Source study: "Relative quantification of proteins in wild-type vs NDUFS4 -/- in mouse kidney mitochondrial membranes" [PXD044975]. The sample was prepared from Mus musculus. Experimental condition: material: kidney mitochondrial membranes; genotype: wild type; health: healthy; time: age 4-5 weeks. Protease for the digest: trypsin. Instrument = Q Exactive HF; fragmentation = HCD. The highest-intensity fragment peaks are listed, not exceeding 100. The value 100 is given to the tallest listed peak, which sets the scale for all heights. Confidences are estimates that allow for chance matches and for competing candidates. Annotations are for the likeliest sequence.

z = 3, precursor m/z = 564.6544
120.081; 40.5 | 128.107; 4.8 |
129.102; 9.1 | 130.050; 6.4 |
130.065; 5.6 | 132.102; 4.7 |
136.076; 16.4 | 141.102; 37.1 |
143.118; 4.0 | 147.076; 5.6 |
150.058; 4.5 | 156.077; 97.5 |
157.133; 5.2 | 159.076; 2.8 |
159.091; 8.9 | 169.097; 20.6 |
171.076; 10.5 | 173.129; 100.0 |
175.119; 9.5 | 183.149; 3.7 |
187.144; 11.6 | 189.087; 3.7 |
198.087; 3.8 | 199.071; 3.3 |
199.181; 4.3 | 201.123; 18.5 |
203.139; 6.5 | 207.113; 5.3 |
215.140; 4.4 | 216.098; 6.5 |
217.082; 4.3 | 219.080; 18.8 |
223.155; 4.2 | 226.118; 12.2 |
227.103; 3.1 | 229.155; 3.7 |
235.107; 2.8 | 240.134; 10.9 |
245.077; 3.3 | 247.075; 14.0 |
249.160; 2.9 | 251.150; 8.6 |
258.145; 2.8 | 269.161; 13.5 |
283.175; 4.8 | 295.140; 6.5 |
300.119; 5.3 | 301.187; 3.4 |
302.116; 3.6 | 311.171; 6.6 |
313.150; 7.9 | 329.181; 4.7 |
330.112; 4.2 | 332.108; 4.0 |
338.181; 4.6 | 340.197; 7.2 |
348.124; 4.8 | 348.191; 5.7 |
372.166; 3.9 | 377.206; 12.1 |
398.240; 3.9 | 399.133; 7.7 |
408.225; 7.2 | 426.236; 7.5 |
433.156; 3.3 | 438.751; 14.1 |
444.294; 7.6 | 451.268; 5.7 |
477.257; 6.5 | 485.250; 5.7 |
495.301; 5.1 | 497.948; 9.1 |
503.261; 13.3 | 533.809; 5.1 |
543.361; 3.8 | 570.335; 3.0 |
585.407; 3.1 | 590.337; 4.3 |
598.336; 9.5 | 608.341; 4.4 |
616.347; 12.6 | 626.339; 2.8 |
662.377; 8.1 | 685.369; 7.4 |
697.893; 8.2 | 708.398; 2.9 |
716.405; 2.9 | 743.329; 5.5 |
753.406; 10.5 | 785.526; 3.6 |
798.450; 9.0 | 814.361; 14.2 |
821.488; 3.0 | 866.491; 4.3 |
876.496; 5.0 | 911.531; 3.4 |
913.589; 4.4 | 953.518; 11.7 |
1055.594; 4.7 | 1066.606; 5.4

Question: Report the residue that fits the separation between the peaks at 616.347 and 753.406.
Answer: Delta = 137.059; match: histidine (H) (residue mass 137.059).

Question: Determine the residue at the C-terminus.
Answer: H, histidine.

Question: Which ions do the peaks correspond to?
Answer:
136.076  imm. Y
141.102  PA-CO internal
156.077  y(1)
169.097  PA internal
173.129  a(2)
198.087  AGS-H2O internal
201.123  b(2)
207.113  YA-CO internal
216.098  AGS internal
226.118  PAG internal
235.107  YA internal
240.134  GSL-H2O internal
251.150  y(2)-H2O
258.145  GSL internal
269.161  y(2)
313.150  PAGS internal
329.181  AGSL internal
338.181  SLH internal
340.197  y(3)
348.191  IYA internal
377.206  y(6) 2+
398.240  a(5)
408.225  b(5)-H2O
426.236  b(5)
451.268  ISLH internal
477.257  y(8) 2+
485.250  y(4)-H2O
497.948  y(14) 3+
503.261  y(4)
533.809  y(9) 2+
608.341  b(7)-H2O
616.347  y(5)
662.377  y(12) 2+
697.893  y(13) 2+
753.406  y(6)
866.491  y(7)
953.518  y(8)
1066.606  y(9)

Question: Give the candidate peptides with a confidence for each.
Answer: SLPAGSLISLHIYALH (99%)